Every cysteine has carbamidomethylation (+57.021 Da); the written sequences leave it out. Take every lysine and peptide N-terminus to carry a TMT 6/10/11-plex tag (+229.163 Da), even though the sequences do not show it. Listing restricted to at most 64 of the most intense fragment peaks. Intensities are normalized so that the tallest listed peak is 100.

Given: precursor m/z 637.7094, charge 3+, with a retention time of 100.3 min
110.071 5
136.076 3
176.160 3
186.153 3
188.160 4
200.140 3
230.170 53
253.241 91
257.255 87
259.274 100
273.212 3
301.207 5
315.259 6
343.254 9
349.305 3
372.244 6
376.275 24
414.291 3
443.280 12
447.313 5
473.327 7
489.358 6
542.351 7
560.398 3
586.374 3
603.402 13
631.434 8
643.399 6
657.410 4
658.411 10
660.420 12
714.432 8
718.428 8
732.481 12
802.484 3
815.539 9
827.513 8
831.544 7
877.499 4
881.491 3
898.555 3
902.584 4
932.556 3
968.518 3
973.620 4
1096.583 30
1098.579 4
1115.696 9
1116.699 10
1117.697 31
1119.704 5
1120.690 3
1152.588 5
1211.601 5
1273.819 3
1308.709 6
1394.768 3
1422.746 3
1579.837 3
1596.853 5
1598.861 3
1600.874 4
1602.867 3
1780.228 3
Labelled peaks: whole tag at 230.17, y8 at 1096.58, y1 at 376.28, y3 at 603.40, b1 at 343.25, b3 at 815.54, y4 at 718.43, y2 at 489.36, a1 at 315.26, b8 at 1308.71, y9 at 1211.60, y5 at 881.49, y6 at 968.52, b9 at 1422.75, a9 at 1394.77, imm. Y at 136.08, y3-NH3 at 586.37
Match: LKN(+0.98)GASYDNIK
Probability correct: 0.99
Formula: C77[13C]12H146N17[15N]3O25
Theoretical neutral mass: 1910.1082 Da
Precursor error: -0.9 ppm
Matched intensity: 26%
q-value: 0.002
Source protein: Glyceraldehyde-3-phosphate dehydrogenase (GAPDH, A0A076V861)
Location: 247-257
Organism: Mytilus galloprovincialis
Neutral mass: 1910.106 Da
Order taken from the database: G4-A5

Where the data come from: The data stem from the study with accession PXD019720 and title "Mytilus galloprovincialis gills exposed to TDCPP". Taxonomy: Mytilus galloprovincialis. Enzyme: trypsin. Data acquired on LTQ Orbitrap Elite.